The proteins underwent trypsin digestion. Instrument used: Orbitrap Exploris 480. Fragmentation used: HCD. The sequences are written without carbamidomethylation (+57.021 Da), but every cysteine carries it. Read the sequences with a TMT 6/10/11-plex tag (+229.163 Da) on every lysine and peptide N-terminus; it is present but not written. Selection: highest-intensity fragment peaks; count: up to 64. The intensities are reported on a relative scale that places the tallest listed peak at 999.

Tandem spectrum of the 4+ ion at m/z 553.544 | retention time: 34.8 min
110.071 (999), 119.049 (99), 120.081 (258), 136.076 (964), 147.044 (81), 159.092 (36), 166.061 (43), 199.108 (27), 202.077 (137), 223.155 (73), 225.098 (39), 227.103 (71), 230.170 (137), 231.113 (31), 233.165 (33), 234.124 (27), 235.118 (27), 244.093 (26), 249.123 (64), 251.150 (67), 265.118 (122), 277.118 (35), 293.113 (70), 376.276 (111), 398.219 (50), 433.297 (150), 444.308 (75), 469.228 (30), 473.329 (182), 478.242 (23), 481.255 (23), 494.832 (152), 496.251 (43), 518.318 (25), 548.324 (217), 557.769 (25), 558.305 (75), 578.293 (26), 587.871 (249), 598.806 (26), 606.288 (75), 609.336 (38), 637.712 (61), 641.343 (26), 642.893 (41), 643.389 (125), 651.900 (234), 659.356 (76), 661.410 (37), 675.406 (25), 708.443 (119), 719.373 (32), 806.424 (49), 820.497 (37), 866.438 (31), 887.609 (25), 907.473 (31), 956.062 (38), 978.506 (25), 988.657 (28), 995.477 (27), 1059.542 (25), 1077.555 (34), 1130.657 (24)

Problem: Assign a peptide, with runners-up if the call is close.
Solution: VNDTFTANETDLIDGK (near certain)

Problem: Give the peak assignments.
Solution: 120.081 immonium F | 230.170 cleaved tag | 376.276 y1 | 433.297 y2 | 548.324 y3 | 558.305 b3 | 641.343 b4-H2O | 659.356 b4 | 661.410 y4 | 806.424 b5 | 907.473 b6 | 978.506 b7

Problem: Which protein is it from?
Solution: Tyrosine--tRNA ligase (tyrS, A0A411DQX1, Chryseobacterium indologenes), residues 399 to 414.

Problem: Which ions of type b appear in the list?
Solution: b3, b4, b5, b6 and b7.

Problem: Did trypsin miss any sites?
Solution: The peptide contains none.

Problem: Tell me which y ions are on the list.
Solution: y1, y2, y3 and y4.